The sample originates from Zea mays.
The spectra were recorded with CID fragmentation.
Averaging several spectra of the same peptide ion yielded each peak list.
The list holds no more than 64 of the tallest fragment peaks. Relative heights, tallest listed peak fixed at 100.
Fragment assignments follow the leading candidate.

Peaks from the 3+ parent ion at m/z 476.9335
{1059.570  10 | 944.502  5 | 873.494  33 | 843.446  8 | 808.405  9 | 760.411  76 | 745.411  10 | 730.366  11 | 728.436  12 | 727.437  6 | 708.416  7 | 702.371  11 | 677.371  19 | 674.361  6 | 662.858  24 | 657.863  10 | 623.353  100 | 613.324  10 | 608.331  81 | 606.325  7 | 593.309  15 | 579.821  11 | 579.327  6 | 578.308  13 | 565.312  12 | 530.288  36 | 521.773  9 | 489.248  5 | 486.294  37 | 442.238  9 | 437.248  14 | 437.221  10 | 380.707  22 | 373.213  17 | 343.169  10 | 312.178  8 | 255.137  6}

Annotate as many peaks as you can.
255.137 [y2-NH3] | 312.178 [y5²⁺] | 343.169 [internal GVW] | 373.213 [y3] | 380.707 [y6²⁺] | 437.221 [internal WLH] | 437.248 [y7²⁺] | 442.238 [internal VGVW] | 486.294 [y4] | 489.248 [internal HHIT] | 521.773 [y8-NH3²⁺] | 530.288 [y8²⁺] | 579.821 [y9²⁺] | 606.325 [y5-NH3] | 608.331 [y10²⁺] | 623.353 [y5] | 657.863 [y11²⁺] | 760.411 [y6] | 873.494 [y7] | 1059.570 [y8]

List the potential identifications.
1. NVGVWLHHITPR (confidence 0.99)

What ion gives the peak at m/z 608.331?
The identity of the m/z 608.331 peak is y10²⁺: the last 10 residues (GVWLHHITPR), charge 2+.

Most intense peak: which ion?
m/z 623.353 = y5; the last 5 residues (HITPR), charge 1+.

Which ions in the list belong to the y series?
y3, y4, y5, y6, y7, y8, y9, y10 and y11.